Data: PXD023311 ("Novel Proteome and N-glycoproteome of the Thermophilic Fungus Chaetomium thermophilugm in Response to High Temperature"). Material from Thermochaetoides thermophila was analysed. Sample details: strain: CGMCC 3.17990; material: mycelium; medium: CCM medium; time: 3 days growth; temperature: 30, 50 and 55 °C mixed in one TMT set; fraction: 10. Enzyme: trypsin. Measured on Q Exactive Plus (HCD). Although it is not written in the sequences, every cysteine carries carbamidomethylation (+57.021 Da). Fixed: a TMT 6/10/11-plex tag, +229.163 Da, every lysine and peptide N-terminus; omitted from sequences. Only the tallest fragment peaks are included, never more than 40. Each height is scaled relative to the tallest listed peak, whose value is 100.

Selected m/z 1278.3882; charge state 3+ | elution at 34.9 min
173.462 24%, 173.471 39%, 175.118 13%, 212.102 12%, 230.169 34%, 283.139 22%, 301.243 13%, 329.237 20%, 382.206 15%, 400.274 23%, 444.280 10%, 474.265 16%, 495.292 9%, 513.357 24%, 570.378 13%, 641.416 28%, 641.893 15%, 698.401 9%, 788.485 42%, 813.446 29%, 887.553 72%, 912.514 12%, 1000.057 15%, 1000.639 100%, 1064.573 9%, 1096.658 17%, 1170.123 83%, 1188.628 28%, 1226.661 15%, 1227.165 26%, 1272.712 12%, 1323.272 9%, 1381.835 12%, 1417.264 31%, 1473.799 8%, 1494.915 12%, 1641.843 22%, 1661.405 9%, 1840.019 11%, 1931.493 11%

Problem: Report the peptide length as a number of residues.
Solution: Number of residues: 31.

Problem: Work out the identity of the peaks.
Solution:
y1	175.118
internal PN	212.102
intact tag	230.169
internal PNA	283.139
a1	301.243
b1	329.237
internal PNAV	382.206
b2	400.274
y4	474.265
internal PNAVI	495.292
b3	513.357
b4	570.378
b5	641.416
internal PNEK	698.401
b6	788.485
y7	813.446
b7	887.553
y8	912.514
y15++	1000.057
b8	1000.639
y16++	1064.573
b17++	1096.658
y18++	1170.123
y10	1188.628
y19++	1226.661
y19++ 13C	1227.165
precursor-NH3+++	1272.712
b21++	1323.272
b12	1381.835
y23++	1417.264
y24++	1473.799
b13	1494.915
y14	1641.843

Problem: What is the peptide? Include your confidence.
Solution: VALGAFVLPNAVIPNEKPLQDFEVPLEAVER (99%)

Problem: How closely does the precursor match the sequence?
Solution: Calculated m/z 1278.3921 implies an error of -3.0 ppm.

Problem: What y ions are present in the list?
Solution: y1, y4, y7, y8, y10, y14, y15, y16, y18, y19, y23 and y24.